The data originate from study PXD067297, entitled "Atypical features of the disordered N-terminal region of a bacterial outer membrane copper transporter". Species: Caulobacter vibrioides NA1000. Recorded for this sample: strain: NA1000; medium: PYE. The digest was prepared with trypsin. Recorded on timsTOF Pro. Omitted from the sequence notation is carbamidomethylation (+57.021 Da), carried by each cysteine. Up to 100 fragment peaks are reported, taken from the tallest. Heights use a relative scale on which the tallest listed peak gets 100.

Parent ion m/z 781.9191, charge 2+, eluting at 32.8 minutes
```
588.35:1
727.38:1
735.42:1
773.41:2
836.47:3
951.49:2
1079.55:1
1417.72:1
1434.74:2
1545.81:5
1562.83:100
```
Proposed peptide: KQNLQDTFLNSVR (90%)
Mods: none
Chemical formula: C67H111N21O22
Monoisotopic mass: 1561.8213 Da
Error: +1.5 ppm
Explained intensity: 96%
Backbone bonds with an ion: 6 of 12
Taxon: Caulobacter vibrioides
Order taken from the database: Q2-L4, L9-R13
Ions assigned:
588.35 → y5
727.38 → b6
735.42 → y6
773.41 → prec-NH3++
836.47 → y7
951.49 → y8
1079.55 → y9
1417.72 → y12-NH3
1434.74 → y12
1562.83 → prec